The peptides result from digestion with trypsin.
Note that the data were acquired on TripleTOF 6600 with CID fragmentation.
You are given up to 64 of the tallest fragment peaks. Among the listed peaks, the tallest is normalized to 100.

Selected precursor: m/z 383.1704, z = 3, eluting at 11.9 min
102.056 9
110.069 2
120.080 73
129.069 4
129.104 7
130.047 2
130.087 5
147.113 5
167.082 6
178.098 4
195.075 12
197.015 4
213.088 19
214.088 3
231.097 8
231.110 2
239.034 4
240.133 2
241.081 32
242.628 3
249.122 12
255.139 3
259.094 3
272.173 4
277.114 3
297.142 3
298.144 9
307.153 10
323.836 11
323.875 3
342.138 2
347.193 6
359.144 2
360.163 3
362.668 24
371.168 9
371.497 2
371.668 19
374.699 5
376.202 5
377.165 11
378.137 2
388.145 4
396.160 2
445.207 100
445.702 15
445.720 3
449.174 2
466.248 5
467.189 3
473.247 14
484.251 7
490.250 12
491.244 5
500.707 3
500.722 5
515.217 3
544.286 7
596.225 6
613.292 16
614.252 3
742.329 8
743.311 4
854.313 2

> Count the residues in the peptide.
Peptide length = 9 residues.

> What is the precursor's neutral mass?
The calculation (m/z − 1.00728) × 3 returns 1146.489 Da.

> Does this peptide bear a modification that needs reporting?
Modifications to report: none.

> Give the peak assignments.
* 102.056 = a1
* 110.069 = imm H
* 120.080 = imm F
* 129.104 = y1-H2O
* 130.087 = y1-NH3
* 147.113 = y1
* 231.097 = a2
* 241.081 = b2-H2O
* 242.628 = y4(2+)
* 259.094 = b2
* 297.142 = y7(3+)
* 298.144 = y5-H2O(2+)
* 307.153 = y5(2+)
* 347.193 = y3
* 362.668 = y6-H2O(2+)
* 371.668 = y6(2+)
* 377.165 = p-H2O(3+)
* 388.145 = b3-H2O
* 445.207 = y7(2+)
* 466.248 = y4-H2O
* 467.189 = int EEHA
* 484.251 = y4
* 500.722 = y8-H2O(2+)
* 613.292 = y5
* 742.329 = y6

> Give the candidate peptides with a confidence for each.
EEFEEHAEK (0.99)